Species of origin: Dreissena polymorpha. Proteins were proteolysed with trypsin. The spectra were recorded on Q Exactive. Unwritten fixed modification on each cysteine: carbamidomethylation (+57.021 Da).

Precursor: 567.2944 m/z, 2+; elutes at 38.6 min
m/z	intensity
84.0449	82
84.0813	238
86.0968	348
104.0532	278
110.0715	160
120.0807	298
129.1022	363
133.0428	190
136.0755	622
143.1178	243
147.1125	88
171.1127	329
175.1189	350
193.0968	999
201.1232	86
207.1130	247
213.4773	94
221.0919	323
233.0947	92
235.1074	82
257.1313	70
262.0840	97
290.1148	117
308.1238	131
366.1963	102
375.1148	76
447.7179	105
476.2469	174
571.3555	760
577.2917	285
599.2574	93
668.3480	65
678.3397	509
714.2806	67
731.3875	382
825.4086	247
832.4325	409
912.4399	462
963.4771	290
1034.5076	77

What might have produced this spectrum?
VAMTCPVVTR
Confidence: 99%
Alternatives: none found

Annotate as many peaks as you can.
| m/z | ion |
|---|---|
| 175.1189 | y1 |
| 571.3555 | y5 |
| 731.3875 | y6 |
| 366.1963 | y6²⁺ |
| 832.4325 | y7 |
| 963.4771 | y8 |
| 1034.5076 | y9 |
| 171.1127 | b2 |
| 143.1178 | a2 |
| 104.0532 | imm M |
| 133.0428 | imm C(cam) |
Likely also present: GYSFTTTAER, charge 2, m/z 566.77; its peaks: b2 221.0919, b3 308.1238, y4 476.2469, y5 577.2917, y6 678.3397, y7 825.4086, y8 912.4399